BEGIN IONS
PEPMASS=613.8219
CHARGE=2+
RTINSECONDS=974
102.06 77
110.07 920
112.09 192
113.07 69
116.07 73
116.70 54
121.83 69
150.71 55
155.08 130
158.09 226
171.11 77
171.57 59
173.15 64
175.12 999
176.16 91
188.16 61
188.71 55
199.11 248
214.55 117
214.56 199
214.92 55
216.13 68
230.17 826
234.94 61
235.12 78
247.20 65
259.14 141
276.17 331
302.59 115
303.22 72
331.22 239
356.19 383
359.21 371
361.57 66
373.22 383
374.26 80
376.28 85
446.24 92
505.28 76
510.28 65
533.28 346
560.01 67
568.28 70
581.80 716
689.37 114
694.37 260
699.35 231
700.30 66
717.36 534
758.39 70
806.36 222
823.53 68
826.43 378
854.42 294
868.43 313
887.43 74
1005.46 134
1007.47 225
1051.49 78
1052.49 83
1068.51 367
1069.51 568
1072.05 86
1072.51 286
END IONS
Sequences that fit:
1. (tmt)-ESSPSHPTR - 99%
Mods: a TMT 6/10/11-plex tag on the N-terminus; Molecular formula: C48[13C]4H84N15[15N]O18; Theoretical neutral mass: 1225.6254 Da; Intensity explained: 62%; Backbone bonds with an ion: 7 of 8; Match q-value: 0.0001; Taxon: Mus musculus; Residues the ladder does not order: P4-S5
Explained peaks:
102.06,immonium E
110.07,immonium H
112.09,immonium R-NH3
158.09,y_1-NH3
171.11,int. PT-CO
175.12,y_1
199.11,int. PT
230.17,intact tag
235.12,int. HP
259.14,y_2-NH3
276.17,y_2
331.22,a_1
356.19,y_3-NH3
359.21,b_1
373.22,y_3
446.24,b_2
505.28,a_3
510.28,y_4
533.28,b_3
689.37,a_5
694.37,y_6
699.35,b_5-H2O
717.36,b_5
826.43,a_6
854.42,b_6
868.43,y_8

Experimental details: The sample material stems from Mus musculus. Recorded for this sample: material: skeletal muscle. Protein cleavage by trypsin. The spectra were recorded on Q Exactive HF.